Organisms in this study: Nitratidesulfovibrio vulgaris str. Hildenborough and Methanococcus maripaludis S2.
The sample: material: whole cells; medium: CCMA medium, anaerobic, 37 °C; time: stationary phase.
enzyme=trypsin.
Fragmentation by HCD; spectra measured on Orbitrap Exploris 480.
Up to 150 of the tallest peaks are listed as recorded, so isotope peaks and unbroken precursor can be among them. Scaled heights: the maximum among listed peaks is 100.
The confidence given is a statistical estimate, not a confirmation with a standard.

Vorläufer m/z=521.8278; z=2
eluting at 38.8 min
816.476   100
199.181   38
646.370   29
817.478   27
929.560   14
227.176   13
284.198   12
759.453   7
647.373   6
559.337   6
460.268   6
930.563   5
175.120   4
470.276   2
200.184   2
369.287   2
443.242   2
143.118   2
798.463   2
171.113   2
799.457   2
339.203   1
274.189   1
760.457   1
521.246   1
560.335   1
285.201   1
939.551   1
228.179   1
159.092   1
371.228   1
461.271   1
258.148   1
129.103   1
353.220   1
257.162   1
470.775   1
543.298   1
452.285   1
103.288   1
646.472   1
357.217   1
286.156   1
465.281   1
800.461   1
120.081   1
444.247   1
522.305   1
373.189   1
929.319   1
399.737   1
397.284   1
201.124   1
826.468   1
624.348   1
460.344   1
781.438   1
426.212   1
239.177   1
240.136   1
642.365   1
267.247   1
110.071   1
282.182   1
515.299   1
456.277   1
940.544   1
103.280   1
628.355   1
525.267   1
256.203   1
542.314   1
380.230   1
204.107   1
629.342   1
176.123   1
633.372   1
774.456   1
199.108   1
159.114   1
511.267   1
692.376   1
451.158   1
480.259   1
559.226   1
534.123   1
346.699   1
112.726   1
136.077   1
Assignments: y7 (816.476) | a2 (199.181) | y5 (646.370) | y7 isotope (817.478) | y8 (929.560) | b2 (227.176) | b3 (284.198) | y6 (759.453) | y5 isotope (647.373) | y4 (559.337) | y3 (460.268) | y8 isotope (930.563) | y1 (175.120) | a2 isotope (200.184) | a4 (369.287) | y3-NH3 (443.242) | internal LG-CO (143.118) | y7-H2O (798.463) | internal LG (171.113) | y2 (274.189) | y6 isotope (760.457) | y4 isotope (560.335) | b3 isotope (285.201) | b2 isotope (228.179) | immonium W (159.092) | y6-H2O++ (371.228) | y3 isotope (461.271) | internal GLS (258.148) | y2-NH3 (257.162) | internal GLSV (357.217) | internal VW (286.156) | y8++ (465.281) | y3-NH3 isotope (444.247) | internal SVW (373.189) | y7-H2O++ (399.737) | b4 (397.284) | internal LS (201.124) | internal GLS-H2O (240.136) | y8-H2O++ (456.277) | y5-H2O (628.355) | a3 (256.203) | y4-NH3 (542.314) | y6++ (380.230) | y5-NH3 (629.342) | y1 isotope (176.123)
Best match: LLGLSVWVR, 0.99
Mods: none; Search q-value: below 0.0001; Protein's organism: Nitratidesulfovibrio vulgaris; Precursor neutral mass: 1041.641 Da; Order taken from the database: none